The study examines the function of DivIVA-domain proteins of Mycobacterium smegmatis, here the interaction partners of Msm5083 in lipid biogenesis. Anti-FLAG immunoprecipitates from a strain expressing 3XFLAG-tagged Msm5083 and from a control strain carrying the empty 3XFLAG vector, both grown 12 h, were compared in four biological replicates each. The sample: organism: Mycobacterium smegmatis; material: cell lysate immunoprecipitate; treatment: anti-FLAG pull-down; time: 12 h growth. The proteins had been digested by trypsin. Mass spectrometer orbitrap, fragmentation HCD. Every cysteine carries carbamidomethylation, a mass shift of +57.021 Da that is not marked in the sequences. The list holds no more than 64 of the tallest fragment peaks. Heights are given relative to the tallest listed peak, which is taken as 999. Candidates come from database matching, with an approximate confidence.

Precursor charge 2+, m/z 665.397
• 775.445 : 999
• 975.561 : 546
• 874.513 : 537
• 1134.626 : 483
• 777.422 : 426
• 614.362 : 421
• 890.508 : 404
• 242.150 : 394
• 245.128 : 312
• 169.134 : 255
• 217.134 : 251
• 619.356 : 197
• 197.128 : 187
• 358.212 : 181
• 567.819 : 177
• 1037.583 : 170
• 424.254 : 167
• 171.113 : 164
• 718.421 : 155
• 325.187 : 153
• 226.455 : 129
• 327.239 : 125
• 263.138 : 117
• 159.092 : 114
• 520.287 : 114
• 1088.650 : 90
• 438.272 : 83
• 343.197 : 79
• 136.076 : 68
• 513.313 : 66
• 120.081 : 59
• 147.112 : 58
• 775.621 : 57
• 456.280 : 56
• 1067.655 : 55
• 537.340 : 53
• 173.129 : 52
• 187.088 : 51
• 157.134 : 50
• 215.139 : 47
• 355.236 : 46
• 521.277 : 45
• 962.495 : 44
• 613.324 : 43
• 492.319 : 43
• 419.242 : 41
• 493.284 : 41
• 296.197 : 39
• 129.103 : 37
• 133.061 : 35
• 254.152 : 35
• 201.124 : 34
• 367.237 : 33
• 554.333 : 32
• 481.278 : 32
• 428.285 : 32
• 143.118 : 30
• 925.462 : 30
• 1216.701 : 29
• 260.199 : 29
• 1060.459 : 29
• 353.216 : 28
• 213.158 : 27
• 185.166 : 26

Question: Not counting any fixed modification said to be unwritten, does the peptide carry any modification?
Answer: No.

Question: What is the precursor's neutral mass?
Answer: 1328.779 Da, found by subtracting 1.00728 from the m/z and multiplying the difference by 2.

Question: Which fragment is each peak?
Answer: 263.138 -> y2, 419.242 -> y3, 520.287 -> y4, 619.356 -> y5, 718.421 -> y6, 775.445 -> y7, 874.513 -> y8, 975.561 -> y9, 1088.650 -> y10, 1216.701 -> y12, 171.113 -> b2, 242.150 -> b3, 355.236 -> b4, 456.280 -> b5, 1067.655 -> b11, 245.128 -> y2-H2O, 438.272 -> b5-H2O, 537.340 -> b6-H2O, 143.118 -> a2, 327.239 -> a4, 428.285 -> a5, 173.129 -> internal-TV-CO, 197.128 -> internal-LT-H2O, 201.124 -> internal-TV, 215.139 -> internal-LT, 343.197 -> internal-GALT, 120.081 -> imm. F

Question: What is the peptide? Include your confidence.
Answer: LGALTVGVVTRPF (99%)

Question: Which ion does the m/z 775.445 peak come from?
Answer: That's y7 at m/z 775.445, in other words the last 7 residues (GVVTRPF), charge 1+.

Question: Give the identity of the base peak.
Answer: The ion y7 gives the peak at m/z 775.445; it corresponds to the last 7 residues (GVVTRPF), charge 1+.

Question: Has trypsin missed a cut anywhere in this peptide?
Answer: The peptide contains none.

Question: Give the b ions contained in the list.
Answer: b2, b3, b4, b5 and b11.